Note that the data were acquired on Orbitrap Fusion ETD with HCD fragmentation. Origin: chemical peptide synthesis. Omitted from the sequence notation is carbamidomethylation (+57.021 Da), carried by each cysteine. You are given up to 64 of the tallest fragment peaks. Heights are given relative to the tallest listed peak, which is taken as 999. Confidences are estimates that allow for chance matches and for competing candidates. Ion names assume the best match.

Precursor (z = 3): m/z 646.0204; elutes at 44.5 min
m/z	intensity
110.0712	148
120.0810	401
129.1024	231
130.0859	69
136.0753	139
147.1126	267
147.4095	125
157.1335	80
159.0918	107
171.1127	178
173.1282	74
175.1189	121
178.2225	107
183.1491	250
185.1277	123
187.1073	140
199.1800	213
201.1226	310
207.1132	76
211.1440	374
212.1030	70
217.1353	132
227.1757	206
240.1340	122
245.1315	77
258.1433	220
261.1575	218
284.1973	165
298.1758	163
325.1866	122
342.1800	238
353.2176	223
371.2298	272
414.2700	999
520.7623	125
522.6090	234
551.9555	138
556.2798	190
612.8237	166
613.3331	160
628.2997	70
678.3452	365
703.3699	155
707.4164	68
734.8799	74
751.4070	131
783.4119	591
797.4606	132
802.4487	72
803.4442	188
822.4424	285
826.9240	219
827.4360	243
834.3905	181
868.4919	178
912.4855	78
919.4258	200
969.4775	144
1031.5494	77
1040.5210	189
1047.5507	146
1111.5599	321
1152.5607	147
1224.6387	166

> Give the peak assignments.
147.11 y1+ | 414.27 y4+ | 707.42 y7+ | 822.44 y8+ | 969.48 y9+ | 1040.52 y10+ | 520.76 y10++ | 1111.56 y11+ | 556.28 y11++ | 1224.64 y12+ | 612.82 y12++ | 678.35 y13++ | 734.88 y14++ | 783.41 y15++ | 826.92 y16++ | 171.11 b2+ | 284.20 b3+ | 371.23 b4+ | 129.10 y1-H2O+ | 130.09 y1-NH3+ | 1047.55 y11-CH4SO+ | 751.41 y15-CH4SO++ | 353.22 b4-H2O+ | 157.13 internal-LA-CO | 173.13 internal-IS-CO | 183.15 internal-PL-CO | 185.13 internal-LA | 201.12 internal-IS | 211.14 internal-PL | 217.14 internal-LM-CO | 240.13 internal-GIS-H2O | 245.13 internal-LM | 258.14 internal-GIS | 298.18 internal-ISP | 342.18 internal-PLM | 110.07 imm H | 613.33 y12++ 13C | 827.44 y16++ 13C

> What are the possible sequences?
LGISPLMLAAM(ox)N(deam)GHVPAVK (prob. 99%)

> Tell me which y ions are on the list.
y1, y4, y7, y8, y9, y10, y11, y12, y13, y14, y15 and y16.

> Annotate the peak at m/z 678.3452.
Peak m/z 678.3452 -> y13++: the last 13 residues (MLAAMNGHVPAVK), charge 2+.

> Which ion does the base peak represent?
m/z 414.2700 = y4+; the last 4 residues (PAVK), charge 1+.

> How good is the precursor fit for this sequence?
Taking 646.0180 as the calculated m/z, the error equals +3.7 ppm.